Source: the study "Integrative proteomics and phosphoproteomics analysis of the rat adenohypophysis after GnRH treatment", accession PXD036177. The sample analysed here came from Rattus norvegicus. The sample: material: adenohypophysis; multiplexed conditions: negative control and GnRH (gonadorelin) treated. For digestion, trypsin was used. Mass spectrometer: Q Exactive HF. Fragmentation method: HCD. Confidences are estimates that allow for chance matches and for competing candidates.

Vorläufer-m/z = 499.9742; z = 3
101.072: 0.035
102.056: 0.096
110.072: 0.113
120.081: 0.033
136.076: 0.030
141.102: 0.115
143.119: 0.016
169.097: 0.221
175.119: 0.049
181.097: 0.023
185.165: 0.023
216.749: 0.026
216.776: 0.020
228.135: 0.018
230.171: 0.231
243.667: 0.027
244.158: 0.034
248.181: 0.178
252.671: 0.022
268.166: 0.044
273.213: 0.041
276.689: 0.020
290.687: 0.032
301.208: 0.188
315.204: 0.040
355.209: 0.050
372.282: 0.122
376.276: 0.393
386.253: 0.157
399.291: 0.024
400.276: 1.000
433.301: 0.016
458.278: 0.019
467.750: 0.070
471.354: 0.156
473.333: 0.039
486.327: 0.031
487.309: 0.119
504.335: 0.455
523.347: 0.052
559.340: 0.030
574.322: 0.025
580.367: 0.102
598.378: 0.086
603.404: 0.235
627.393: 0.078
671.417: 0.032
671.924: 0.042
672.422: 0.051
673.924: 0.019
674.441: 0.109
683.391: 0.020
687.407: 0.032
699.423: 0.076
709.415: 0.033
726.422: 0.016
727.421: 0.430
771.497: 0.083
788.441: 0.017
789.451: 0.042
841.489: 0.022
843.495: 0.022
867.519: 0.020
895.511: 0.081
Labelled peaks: [(376.28, "y1"), (504.34, "y2"), (252.67, "y2²⁺"), (603.40, "y3"), (674.44, "y4"), (771.50, "y5"), (386.25, "y5²⁺"), (301.21, "b1"), (400.28, "b2"), (598.38, "b4"), (727.42, "b5"), (895.51, "b7"), (486.33, "y2-H2O"), (487.31, "y2-NH3"), (244.16, "y2-NH3²⁺"), (580.37, "b4-H2O"), (709.42, "b5-H2O"), (273.21, "a1"), (372.28, "a2"), (699.42, "a5"), (867.52, "a7"), (141.10, "PA-CO internal"), (169.10, "PA internal"), (228.14, "VQ internal"), (268.17, "PAV internal"), (101.07, "Q immonium"), (102.06, "E immonium"), (230.17, "cleaved tag")]
Suggested sequence: [TMT6plex]-AVPTEPAVQK[TMT6plex] (secure)
Mods: a TMT 6/10/11-plex tag on the N-terminus and a TMT 6/10/11-plex tag on K10 | Calculated mass: 1496.8968 Da | Mass error: +2.6 ppm | Matched intensity: 75% | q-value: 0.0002 | Species: Rattus norvegicus | Stretches of unproven order: P3-T4